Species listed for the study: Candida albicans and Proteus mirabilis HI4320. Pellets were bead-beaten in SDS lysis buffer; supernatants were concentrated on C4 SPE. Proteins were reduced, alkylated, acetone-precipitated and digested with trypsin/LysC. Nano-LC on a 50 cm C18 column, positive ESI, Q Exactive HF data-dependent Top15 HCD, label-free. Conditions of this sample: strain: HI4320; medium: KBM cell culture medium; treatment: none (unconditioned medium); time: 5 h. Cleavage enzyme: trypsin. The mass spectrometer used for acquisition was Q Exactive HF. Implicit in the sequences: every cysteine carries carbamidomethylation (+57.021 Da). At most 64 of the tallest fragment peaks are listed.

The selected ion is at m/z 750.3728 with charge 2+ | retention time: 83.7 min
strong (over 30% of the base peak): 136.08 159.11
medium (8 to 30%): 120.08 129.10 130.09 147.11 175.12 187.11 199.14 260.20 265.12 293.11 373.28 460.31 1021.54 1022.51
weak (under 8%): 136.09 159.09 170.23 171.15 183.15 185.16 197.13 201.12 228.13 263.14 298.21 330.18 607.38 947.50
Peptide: SVYEGENNFSLLK
Confidence: 99%
Modifications: none; Elemental formula: C67H102N16O23; Calculated monoisotopic mass: 1498.7304 Da; Explained intensity: 77%; Cleavages seen: 7 of 12; Source protein: DNA helicase (PMI2478, B4EWU5); Protein positions: 1849-1861; Species: Proteus mirabilis; Measured neutral mass: 1498.731 Da; Residues the ladder does not order: S1-V2, Y3-E4, G5-N8
Fragment ions: y1 147.11; y2 260.20; y3 373.28; y4 460.31; y5 607.38; y9 1021.54; b2 187.11; y1-18 129.10; y1-17 130.09; a2 159.11; internal SL 201.12; internal VY 263.14; internal YE-28 265.12; internal YE 293.11; imm(F) 120.08; imm(Y) 136.08